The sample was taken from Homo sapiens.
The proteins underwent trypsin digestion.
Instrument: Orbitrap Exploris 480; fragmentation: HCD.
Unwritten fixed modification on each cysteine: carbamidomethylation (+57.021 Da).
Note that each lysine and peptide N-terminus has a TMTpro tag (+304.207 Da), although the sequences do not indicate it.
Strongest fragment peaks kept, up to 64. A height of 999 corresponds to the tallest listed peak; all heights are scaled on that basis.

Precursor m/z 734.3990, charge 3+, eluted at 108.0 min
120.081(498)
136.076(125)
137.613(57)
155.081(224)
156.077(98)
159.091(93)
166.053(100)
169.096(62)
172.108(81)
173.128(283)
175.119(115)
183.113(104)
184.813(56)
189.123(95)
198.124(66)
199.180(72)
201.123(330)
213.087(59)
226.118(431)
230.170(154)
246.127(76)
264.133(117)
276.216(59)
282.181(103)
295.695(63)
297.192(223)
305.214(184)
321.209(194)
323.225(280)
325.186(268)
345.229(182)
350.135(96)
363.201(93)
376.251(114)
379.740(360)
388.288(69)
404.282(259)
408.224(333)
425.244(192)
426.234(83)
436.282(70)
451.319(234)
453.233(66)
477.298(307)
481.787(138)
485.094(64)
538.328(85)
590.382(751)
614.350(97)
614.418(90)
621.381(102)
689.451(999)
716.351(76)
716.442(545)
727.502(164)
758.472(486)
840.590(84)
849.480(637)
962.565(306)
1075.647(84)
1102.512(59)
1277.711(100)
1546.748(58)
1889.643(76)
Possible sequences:
  ATLVCLISDFYPGAVTVA | 99%
PTMs: only the fixed ones; Elemental formula: C95[13C]7H162N20[15N]2O29S; Error: -1.0 ppm; Intensity explained: 43%; Backbone bonds with an ion: 10 of 17
Fragment annotation: 120.081 is imm F; 136.076 is imm Y; 189.123 is y2; 226.118 is int. PGA; 305.214 is whole tag; 325.186 is int. PGAV; 350.135 is int. SDF; 376.251 is b1; 426.234 is int. PGAVT; 477.298 is b2; 590.382 is b3; 614.350 is y7; 689.451 is b4; 849.480 is b5; 962.565 is b6; 1075.647 is b7; 1277.711 is b9